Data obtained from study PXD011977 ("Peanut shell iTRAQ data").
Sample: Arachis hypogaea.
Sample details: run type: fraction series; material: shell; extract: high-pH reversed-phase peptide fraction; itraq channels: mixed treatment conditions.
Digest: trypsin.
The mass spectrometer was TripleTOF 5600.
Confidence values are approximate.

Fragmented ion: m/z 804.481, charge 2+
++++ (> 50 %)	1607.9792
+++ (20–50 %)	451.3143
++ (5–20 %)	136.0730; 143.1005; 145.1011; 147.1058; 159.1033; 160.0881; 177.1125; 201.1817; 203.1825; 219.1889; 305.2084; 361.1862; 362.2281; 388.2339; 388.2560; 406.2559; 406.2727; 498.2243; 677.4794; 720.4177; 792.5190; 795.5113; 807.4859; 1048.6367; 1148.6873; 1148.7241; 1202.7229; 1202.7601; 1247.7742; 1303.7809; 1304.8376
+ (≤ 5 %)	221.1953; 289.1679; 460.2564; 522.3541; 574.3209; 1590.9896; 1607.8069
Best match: [iTRAQ8plex]-TPEAIDILK[iTRAQ8plex]
Estimated confidence: 99%
Formula: C59[13C]14H126N16[15N]2O21
Monoisotopic mass: 1606.9755 Da
Backbone bonds with an ion: 4 of 8
Neutral mass: 1606.947 Da
Residues the ladder does not order: P2-I5
Annotated peaks:
- cleaved tag, 305.2084
- b1, 406.2559
- y1, 451.3143
- y3, 677.4794
- y4, 792.5190
- y8, 1202.7229
- p, 1607.9792